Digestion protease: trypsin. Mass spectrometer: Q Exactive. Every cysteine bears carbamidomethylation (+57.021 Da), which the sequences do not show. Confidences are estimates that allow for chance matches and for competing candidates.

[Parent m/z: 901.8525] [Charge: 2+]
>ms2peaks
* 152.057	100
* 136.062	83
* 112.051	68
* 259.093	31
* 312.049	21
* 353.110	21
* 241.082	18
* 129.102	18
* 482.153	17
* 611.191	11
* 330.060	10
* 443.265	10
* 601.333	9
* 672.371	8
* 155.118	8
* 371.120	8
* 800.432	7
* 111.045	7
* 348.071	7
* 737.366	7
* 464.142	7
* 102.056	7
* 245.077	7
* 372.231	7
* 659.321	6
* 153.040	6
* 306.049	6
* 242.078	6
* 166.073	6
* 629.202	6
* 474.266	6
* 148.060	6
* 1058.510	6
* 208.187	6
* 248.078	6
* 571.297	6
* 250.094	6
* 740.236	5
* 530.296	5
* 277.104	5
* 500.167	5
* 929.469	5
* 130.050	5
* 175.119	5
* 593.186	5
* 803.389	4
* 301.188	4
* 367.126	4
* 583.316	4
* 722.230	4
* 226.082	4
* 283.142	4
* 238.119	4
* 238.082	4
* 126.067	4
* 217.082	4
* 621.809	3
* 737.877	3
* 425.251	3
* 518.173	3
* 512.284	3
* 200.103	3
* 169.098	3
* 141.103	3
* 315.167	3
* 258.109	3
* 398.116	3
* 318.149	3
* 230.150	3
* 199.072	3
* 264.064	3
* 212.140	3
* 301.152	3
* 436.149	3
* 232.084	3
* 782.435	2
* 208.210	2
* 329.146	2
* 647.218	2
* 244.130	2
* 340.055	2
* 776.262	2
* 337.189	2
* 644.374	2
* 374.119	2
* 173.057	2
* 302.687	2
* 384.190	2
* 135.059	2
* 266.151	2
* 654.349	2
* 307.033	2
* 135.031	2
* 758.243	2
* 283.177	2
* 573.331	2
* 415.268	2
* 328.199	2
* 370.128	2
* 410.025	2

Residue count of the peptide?
It contains 17 residues.

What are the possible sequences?
KTAAASAAQEEES[+79.9663]GDEE
Chance of being right: 99%

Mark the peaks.
102.06	immonium E
130.05	y1-18
148.06	y1
212.14	b2-18
230.15	b2
259.09	y2-18
277.10	y2
283.18	b3-18
301.19	b3
372.23	b4
374.12	y3-18
415.27	a5
425.25	b5-18
443.27	b5
512.28	b6-18
518.17	y5-98
530.30	b6
583.32	b7-18
601.33	b7
644.37	a8
647.22	y6-98
654.35	b8-18
672.37	b8
776.26	y7-98
800.43	b9
929.47	b10
1058.51	b11

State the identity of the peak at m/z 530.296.
Peak at m/z 530.296, assigned b6: the first 6 residues (KTAAAS), charge 1+.

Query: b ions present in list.
b2, b3, b4, b5, b6, b7, b8, b9, b10 and b11.

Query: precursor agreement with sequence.
The mass error is +0.7 ppm, as the calculated m/z is 901.8518.